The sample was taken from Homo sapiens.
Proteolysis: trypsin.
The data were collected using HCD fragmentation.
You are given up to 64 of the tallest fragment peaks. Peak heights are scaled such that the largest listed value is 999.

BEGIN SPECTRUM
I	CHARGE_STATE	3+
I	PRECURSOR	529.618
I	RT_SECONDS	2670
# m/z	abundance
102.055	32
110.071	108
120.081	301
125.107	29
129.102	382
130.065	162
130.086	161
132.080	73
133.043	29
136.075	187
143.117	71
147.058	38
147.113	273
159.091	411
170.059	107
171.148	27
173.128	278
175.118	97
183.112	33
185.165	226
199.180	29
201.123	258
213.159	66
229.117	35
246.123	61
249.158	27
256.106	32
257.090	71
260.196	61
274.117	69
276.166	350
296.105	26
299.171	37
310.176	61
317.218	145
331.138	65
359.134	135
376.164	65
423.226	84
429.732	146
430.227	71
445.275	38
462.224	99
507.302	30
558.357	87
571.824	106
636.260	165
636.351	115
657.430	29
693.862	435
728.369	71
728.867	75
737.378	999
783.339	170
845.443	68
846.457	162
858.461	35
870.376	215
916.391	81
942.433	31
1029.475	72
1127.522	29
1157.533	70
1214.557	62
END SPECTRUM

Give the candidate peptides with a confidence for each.
LSDEEREAVLQGLK [0.99]

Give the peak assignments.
[(102.055, "imm. E"), (129.102, "y1-H2O+"), (130.086, "y1-NH3+"), (147.113, "y1+"), (173.128, "a2+"), (183.112, "b2-H2O+"), (185.165, "VL-CO internal"), (201.123, "b2+"), (213.159, "VL internal"), (260.196, "y2+"), (299.171, "LQG internal"), (317.218, "y3+"), (445.275, "y4+"), (507.302, "y9++"), (558.357, "y5+"), (571.824, "y10++"), (636.351, "y11++"), (657.430, "y6+"), (693.862, "y12++"), (728.369, "y13-H2O++"), (728.867, "y13-NH3++"), (737.378, "y13++"), (1029.475, "b9+")]